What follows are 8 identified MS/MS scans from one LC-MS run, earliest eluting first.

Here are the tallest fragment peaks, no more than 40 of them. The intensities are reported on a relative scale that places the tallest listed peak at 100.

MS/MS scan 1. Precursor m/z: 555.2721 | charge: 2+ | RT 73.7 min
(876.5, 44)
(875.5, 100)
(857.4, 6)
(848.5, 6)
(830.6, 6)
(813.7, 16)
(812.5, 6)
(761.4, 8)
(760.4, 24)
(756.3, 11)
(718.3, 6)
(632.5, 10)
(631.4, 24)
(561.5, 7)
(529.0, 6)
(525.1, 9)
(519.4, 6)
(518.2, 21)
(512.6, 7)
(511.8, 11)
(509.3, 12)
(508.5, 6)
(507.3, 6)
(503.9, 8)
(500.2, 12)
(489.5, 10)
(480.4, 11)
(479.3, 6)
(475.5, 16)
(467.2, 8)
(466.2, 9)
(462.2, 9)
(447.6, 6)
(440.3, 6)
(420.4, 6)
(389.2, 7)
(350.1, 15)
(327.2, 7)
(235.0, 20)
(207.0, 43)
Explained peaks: y3 (389.2), y4 (518.2), y5 (631.4), y6 (760.4), y7 (875.5), y8 2+ (511.8), b2 (235.0), b3 (350.1), b4 (479.3), y4-H2O (500.2), y7-H2O (857.4), a2 (207.0), y4 iso1 (519.4), y5 iso1 (632.5), y6 iso1 (761.4), y7 iso1 (876.5)
Likeliest peptide: SFDEIELEK (99%)
Elemental formula: C49H76N10O19
Calculated monoisotopic mass: 1108.5288 Da
Intensity explained: 64%
Precursor neutral mass: 1108.530 Da
Order taken from the database: L7-K9

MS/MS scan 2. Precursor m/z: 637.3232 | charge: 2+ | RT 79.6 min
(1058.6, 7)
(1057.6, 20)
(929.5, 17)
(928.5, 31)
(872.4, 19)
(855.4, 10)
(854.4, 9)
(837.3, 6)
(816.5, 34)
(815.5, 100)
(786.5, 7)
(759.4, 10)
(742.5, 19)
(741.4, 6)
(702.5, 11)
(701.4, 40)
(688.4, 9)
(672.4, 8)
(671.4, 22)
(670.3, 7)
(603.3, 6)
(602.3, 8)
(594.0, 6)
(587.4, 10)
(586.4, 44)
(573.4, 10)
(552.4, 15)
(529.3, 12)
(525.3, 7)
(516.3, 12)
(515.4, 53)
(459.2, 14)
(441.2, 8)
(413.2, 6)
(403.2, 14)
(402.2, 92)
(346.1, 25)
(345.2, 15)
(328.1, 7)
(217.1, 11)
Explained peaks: y3 (345.2), y4 (402.2), y5 (515.4), y6 (586.4), y7 (701.4), y8 (815.5), y9 (928.5), y10 (1057.6), y10 2+ (529.3), b2 (217.1), b3 (346.1), b4 (459.2), b5 (573.4), b6 (688.4), b7 (759.4), b8 (872.4), b3-H2O (328.1), b4-H2O (441.2), b6-H2O (670.3), b6-NH3 (671.4), b7-H2O (741.4), b8-H2O (854.4), b8-NH3 (855.4), y4 iso1 (403.2), y5 iso1 (516.3), y6 iso1 (587.4), b6-NH3 iso1 (672.4), y7 iso1 (702.5), y8 iso1 (816.5), y10 iso1 (1058.6)
Likeliest peptide: TDELNDALGGLR (99%)
Elemental formula: C52H88N16O21
Calculated monoisotopic mass: 1272.6310 Da
Intensity explained: 87%
Precursor neutral mass: 1272.632 Da
Order taken from the database: T1-D2, G10-R12

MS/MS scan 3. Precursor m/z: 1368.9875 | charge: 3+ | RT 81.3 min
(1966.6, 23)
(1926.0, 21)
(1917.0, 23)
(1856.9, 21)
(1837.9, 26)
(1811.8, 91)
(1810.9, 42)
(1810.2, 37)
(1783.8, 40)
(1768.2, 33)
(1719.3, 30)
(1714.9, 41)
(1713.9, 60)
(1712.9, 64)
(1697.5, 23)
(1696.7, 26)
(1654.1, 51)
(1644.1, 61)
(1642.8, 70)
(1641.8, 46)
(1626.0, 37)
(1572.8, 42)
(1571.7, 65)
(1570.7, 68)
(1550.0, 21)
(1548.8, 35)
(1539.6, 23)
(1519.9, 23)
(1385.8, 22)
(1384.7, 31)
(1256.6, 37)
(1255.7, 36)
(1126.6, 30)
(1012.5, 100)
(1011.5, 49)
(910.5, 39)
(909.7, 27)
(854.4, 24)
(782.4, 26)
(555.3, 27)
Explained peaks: y5 (555.3), y7 (782.4), y11 (1126.6), y12 (1255.7), y13 (1384.7), y15 (1570.7), y16 (1641.8), y17 (1712.9), y18 (1783.8), y20 (1926.0), y31 2+ (1519.9), y36 2+ (1810.2), y19-NH3 (1837.9), b8 or y9 (910.5), y10 or b18 2+ (1011.5), y13 iso1 (1385.8), y15 iso1 (1571.7), y17 iso1 (1713.9)
Likeliest peptide: (ac)-ADKEPVVERPVAEEEGEDSAAAAAAGEEEDTGAQVAPIVR (90%)
Elemental formula: C171H274N48O69
Calculated monoisotopic mass: 4103.9407 Da
Intensity explained: 45%
Precursor neutral mass: 4103.941 Da
Order taken from the database: A1-E4, P5-R9, P10-A20, G26-E27, D30-A33, Q34-V35, A36-R40

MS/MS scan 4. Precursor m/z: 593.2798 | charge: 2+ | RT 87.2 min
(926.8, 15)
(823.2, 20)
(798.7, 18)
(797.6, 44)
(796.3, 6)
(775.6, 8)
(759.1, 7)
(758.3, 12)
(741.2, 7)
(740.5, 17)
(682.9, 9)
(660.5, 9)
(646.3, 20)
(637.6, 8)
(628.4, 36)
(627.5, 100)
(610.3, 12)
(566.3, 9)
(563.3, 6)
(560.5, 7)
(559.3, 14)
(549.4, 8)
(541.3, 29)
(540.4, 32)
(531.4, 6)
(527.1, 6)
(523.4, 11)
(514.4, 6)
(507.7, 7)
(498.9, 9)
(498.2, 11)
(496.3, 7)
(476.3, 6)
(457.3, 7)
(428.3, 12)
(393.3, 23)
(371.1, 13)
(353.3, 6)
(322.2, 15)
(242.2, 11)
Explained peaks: y2 (322.2), y3 (393.3), y4 (540.4), y5 (627.5), y6 (740.5), y7 (797.6), b6 (559.3), b7 (646.3), b3-H2O (242.2), b5-H2O (428.3), a6 (531.4), b4-H2O or y6 2+ (371.1), b6 iso1 (560.5), y5 iso1 (628.4), y7 iso1 (798.7)
Likeliest peptide: DGSEGLSFAFR (99%)
Elemental formula: C52H76N14O18
Calculated monoisotopic mass: 1184.5462 Da
Intensity explained: 60%
Precursor neutral mass: 1184.545 Da
Order taken from the database: D1-E4, F10-R11

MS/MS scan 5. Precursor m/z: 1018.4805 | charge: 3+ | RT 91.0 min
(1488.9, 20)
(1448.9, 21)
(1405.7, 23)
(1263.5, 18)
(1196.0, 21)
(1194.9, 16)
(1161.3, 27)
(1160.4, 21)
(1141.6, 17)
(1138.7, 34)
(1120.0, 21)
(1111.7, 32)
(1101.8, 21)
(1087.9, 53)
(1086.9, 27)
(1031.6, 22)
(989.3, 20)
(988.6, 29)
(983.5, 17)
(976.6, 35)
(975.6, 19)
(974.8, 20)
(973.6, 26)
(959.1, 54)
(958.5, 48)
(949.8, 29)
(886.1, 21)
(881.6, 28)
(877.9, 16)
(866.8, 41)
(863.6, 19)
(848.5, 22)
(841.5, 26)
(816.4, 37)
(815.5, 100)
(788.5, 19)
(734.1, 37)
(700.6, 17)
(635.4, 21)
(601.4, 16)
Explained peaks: y8 (815.5), y10 (973.6), y15 (1448.9), y18 2+ (866.8), y20 2+ (958.5), y23 2+ (1086.9), b6 (635.4), b8 (881.6), b11 (1138.7), b23 2+ (1120.0), b29 2+ (1405.7), b9-H2O (976.6), b20-H2O 2+ (988.6), y8 iso1 (816.4)
Likeliest peptide: VLDYGSVFLGSPSPADGDDTSSAPSTGTQPK (90%)
Elemental formula: C131H201N33O51
Calculated monoisotopic mass: 3052.4149 Da
Intensity explained: 44%
Precursor neutral mass: 3052.420 Da
Order taken from the database: V1-S6, V7-F8, L9-S11, P12-S13, P14-D16, G17-S21, S22-A23, P24-Q29, P30-K31

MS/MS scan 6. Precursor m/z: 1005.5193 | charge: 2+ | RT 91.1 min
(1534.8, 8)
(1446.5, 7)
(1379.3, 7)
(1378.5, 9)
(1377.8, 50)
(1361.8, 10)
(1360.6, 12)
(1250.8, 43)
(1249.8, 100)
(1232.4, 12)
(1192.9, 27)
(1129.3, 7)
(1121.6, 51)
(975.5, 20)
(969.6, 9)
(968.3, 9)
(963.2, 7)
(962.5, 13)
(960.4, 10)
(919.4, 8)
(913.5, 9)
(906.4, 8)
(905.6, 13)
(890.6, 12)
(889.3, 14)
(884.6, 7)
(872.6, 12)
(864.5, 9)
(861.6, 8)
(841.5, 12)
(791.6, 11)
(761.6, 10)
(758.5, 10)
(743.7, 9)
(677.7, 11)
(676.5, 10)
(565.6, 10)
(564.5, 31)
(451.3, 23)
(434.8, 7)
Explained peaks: y3 (451.3), y4 (564.5), y5 (677.7), y6 (791.6), y7 (905.6), y9 (1121.6), y10 (1192.9), y11 (1249.8), y12 (1377.8), b7 (761.6), y14-H2O 2+ (758.5), y4 iso1 (565.6), y7 iso1 (906.4), y11 iso1 (1250.8)
Likeliest peptide: LTDFGVQGAESNNILYLR (99%)
Elemental formula: C89H140N24O29
Calculated monoisotopic mass: 2009.0218 Da
Intensity explained: 61%
Precursor neutral mass: 2009.024 Da
Order taken from the database: L1-V6, E10-S11, Y16-R18

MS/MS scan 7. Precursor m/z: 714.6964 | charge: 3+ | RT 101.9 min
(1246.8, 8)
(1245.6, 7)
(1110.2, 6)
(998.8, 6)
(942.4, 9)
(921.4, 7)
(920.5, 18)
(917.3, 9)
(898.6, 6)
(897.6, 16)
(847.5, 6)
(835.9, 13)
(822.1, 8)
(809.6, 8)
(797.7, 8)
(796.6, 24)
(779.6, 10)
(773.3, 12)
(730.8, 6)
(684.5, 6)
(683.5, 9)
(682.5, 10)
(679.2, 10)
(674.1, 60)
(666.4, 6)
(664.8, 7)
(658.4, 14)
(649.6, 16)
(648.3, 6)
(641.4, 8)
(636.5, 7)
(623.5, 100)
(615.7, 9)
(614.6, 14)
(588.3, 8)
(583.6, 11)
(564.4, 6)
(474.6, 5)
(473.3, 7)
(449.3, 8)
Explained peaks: y3 (473.3), y5 (658.4), y6 (773.3), y7 (920.5), y10 (1245.6), y10 2+ (623.5), y11 2+ (674.1), b7 (796.6), b8 (897.6), b8 2+ (449.3), b15 2+ (835.9), b16 2+ (917.3), b17 2+ (998.8), y5-NH3 (641.4), y10-H2O 2+ (614.6), y11-H2O 2+ (664.8), b6-NH3 (666.4), b7-NH3 (779.6), b7 iso1 (797.7), b8 iso1 (898.6), y7 iso1 (921.4)
Likeliest peptide: LQNLDVITPDLFDNAYYK (90%)
Elemental formula: C99H148N22O31
Calculated monoisotopic mass: 2141.0681 Da
Intensity explained: 70%
Precursor neutral mass: 2141.067 Da
Order taken from the database: L1-I7, P9-L11, N14-A15

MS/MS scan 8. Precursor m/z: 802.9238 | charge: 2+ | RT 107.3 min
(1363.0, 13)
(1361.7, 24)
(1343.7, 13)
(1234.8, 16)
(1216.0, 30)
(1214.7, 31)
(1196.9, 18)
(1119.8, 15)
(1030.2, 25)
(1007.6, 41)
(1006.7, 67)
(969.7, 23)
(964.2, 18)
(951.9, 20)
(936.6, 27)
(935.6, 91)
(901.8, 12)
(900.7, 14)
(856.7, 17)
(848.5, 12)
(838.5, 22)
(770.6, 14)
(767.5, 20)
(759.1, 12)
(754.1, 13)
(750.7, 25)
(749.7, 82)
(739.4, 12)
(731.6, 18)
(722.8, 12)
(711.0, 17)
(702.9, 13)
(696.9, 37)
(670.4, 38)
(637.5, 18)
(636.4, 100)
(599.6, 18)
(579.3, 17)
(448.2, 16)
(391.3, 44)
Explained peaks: y3 (391.3), y4 (448.2), y5 (579.3), y6 (636.4), y7 (749.7), y8 (848.5), y9 (935.6), y10 (1006.7), y11 (1119.8), y12 (1234.8), y15 2+ (767.5), b7 (670.4), b10 (969.7), b13 (1214.7), b14 (1361.7), y7-H2O (731.6), b8-H2O (739.4), b9-H2O (838.5), b14-H2O (1343.7), y6 iso1 (637.5), y7 iso1 (750.7), y9 iso1 (936.6), y10 iso1 (1007.6)
Likeliest peptide: AADLDIASVLGMGFPK (99%)
Elemental formula: C72H117N17O22S
Calculated monoisotopic mass: 1603.8280 Da
Intensity explained: 72%
Precursor neutral mass: 1603.833 Da
Order taken from the database: A2-L4, P15-K16

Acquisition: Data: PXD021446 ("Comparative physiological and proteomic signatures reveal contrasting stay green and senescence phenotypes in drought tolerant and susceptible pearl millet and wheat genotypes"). Organisms in this study: Triticum aestivum and [Pennisetum] glaucum subsp. monodii. Comparative physiological and proteomic study of drought stress responses in drought-tolerant and susceptible genotypes of pearl millet (843-22B, ICTP8203) and wheat (White Fife, TRI 5630). Roots, leaves and seeds were collected from well-watered control and drought-stressed plants with four biological replicates per condition to define stay-green and senescence proteome signatures. Experimental condition: extract: total protein, SDS-PAGE pre-fractionated, in-gel tryptic digest. The sample was digested using trypsin. The measurements used LTQ Orbitrap Elite as the mass spectrometer and CID for fragmentation. Fragments were measured at unit resolution, so match them within 0.5 m/z.